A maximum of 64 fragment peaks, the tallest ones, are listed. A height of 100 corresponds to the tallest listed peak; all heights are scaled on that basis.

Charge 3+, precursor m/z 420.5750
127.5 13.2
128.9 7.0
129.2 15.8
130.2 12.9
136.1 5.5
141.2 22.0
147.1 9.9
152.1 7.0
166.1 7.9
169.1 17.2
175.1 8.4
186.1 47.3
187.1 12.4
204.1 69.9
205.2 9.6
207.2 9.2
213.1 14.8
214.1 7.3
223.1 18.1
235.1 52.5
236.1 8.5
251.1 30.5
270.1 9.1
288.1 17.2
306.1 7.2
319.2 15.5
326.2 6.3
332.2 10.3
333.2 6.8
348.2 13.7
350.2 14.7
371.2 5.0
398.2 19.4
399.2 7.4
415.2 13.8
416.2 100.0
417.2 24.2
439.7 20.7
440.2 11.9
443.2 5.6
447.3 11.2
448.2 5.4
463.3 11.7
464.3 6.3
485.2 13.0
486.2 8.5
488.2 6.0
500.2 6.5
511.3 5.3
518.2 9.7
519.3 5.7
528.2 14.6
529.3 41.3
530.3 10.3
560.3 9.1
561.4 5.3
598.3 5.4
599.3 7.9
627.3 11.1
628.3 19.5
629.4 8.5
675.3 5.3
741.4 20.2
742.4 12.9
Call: NVAPHLVLPDGK, high, 99%
Formula: C57H94N16O16 | Theoretical neutral mass: 1258.7034 Da | Precursor mass error: -0.2 ppm | Matched intensity: 43% | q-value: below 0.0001 | Source protein: Methyltransferase type 11 (Tery_1479, Q115Q6) | Position in protein: 492-503 | Species: Trichodesmium erythraeum | Order not shown by the fragments: N1-A3
Marked peaks: 147.1 = y1; 186.1 = a2 or y2-H2O; 204.1 = y2; 319.2 = y3; 371.2 = y7^2; 398.2 = y4-H2O; 416.2 = y4; 417.2 = y4+i; 439.7 = y8^2; 488.2 = y9^2; 511.3 = y5-H2O; 529.3 = y5; 530.3 = y5+i; 628.3 = y6; 629.4 = y6+i; 741.4 = y7

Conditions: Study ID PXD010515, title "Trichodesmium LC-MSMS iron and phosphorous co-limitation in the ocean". Species sampled: Trichodesmium erythraeum IMS101. Recorded for this sample: strain: IMS101. Digestion enzyme: trypsin. Instrument of acquisition: Orbitrap Fusion. The fragment scans are low resolution (about ±0.5 m/z).